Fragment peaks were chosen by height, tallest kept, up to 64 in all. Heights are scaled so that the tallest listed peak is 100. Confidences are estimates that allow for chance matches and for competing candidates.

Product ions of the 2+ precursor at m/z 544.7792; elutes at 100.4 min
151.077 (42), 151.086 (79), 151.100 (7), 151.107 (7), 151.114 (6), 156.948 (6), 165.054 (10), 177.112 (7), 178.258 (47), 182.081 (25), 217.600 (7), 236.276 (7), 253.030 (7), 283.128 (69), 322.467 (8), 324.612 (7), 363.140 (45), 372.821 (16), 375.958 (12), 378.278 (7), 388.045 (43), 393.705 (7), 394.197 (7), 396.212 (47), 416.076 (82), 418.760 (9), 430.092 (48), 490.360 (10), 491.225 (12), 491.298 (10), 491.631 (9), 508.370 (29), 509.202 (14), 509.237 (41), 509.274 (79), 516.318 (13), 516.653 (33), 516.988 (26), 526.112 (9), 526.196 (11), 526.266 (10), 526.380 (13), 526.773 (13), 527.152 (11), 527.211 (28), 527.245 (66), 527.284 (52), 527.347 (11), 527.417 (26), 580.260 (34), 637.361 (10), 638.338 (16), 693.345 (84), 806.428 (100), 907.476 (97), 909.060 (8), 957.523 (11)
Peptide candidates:
#1 (pyro)-QPLEEIITY: 0.95
Mods: cyclisation to pyroglutamate on the N-terminus; Elemental formula: C51H77N9O17; Theoretical neutral mass: 1087.5437 Da; Error: +0.1 ppm; Cleavages seen: 5 of 8; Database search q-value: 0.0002; Protein's organism: Homo sapiens
Fragment ions: b7 (806.428), b8 (907.476), b6 (693.345), y2 (283.128), y3 (396.212), b5 (580.260), y1 (182.081), y5 (638.338)

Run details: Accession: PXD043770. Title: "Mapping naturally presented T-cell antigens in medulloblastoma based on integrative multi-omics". Sample origin: Homo sapiens. Conditions of this sample: material: brain tumor tissue; clinical group: medulloblastoma; extract: HLA class I immunoprecipitation (W6/32). Enzyme: none (no digestion step). How were the spectra acquired? On Orbitrap Fusion Lumos, using CID.